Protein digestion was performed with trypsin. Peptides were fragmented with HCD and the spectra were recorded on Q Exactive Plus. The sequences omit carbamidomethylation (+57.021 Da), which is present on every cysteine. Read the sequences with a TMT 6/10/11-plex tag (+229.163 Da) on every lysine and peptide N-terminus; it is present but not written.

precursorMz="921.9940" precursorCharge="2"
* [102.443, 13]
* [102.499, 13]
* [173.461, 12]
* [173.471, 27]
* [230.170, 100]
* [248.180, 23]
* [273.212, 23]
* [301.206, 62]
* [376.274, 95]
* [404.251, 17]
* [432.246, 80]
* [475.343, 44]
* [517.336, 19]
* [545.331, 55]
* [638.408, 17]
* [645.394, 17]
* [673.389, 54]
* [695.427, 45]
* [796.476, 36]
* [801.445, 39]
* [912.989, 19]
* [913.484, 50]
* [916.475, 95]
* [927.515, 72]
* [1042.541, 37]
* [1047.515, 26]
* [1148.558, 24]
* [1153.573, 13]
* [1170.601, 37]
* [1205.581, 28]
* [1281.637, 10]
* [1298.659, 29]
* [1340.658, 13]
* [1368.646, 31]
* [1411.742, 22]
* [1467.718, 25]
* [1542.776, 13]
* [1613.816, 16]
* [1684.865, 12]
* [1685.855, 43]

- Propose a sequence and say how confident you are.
  AMLQQDMTGYVK
Estimated confidence: 0.99
Next best: none found

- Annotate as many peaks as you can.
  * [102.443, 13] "none"
* [102.499, 13] "none"
* [173.461, 12] "none"
* [173.471, 27] "none"
* [230.170, 100] "whole tag"
* [248.180, 23] "none"
* [273.212, 23] "a1"
* [301.206, 62] "b1"
* [376.274, 95] "y1"
* [404.251, 17] "a2"
* [432.246, 80] "b2"
* [475.343, 44] "y2"
* [517.336, 19] "a3"
* [545.331, 55] "b3"
* [638.408, 17] "y3"
* [645.394, 17] "a4"
* [673.389, 54] "b4"
* [695.427, 45] "y4"
* [796.476, 36] "y5"
* [801.445, 39] "b5"
* [912.989, 19] "prec-18(2+)"
* [913.484, 50] "prec-17(2+)"
* [916.475, 95] "b6"
* [927.515, 72] "y6"
* [1042.541, 37] "y7"
* [1047.515, 26] "b7"
* [1148.558, 24] "b8"
* [1153.573, 13] "y8-17"
* [1170.601, 37] "y8"
* [1205.581, 28] "b9"
* [1281.637, 10] "y9-17"
* [1298.659, 29] "y9"
* [1340.658, 13] "a10"
* [1368.646, 31] "b10"
* [1411.742, 22] "y10"
* [1467.718, 25] "b11"
* [1542.776, 13] "y11"
* [1613.816, 16] "none"
* [1684.865, 12] "none"
* [1685.855, 43] "none"

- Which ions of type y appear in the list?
  y1, y2, y3, y4, y5, y6, y7, y8, y9, y10 and y11.